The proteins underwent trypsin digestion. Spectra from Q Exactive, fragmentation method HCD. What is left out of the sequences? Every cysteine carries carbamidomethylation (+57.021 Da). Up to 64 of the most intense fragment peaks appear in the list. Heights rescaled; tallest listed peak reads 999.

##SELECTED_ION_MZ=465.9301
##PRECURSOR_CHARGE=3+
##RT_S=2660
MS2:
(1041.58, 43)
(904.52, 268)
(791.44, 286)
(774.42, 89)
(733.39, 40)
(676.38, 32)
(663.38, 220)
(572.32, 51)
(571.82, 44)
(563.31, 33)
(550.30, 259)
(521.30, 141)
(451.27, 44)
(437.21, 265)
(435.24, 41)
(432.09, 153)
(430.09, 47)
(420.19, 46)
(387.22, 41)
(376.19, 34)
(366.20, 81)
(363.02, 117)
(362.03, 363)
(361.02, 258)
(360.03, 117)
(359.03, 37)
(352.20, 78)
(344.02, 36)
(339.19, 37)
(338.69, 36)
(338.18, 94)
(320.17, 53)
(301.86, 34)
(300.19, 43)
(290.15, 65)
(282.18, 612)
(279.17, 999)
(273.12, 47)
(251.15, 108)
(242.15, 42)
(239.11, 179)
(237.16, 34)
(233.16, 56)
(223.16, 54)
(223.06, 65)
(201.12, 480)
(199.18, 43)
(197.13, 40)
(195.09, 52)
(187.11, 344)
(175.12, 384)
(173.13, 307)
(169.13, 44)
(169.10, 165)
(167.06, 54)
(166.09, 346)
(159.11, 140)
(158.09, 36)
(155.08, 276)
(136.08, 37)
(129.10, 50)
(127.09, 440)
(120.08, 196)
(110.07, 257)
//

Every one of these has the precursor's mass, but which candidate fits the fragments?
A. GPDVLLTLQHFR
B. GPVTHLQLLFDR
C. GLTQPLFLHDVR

Answer: B
Matched ions (b and y): 2 for A, 12 for B and 1 for C.

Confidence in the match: very high, 99%
Assigned peaks: 175.12 y1, 290.15 y2, 437.21 y3, 550.30 y4, 663.38 y5, 791.44 y6, 904.52 y7, 1041.58 y8, 521.30 y8^2+, 571.82 y9^2+, 155.08 b2, 733.39 b7, 158.09 y1-17, 273.12 y2-17, 420.19 y3-17, 774.42 y6-17, 387.22 y6-18^2+, 563.31 y9-17^2+, 127.09 a2, 320.17 int VTH-18, 338.18 int VTH, 352.20 int THL, 376.19 int LFD, 435.24 int PVTH, 451.27 int VTHL, 676.38 int PVTHLQ, 110.07 immonium H, 120.08 immonium F, 572.32 y9^2+ isotope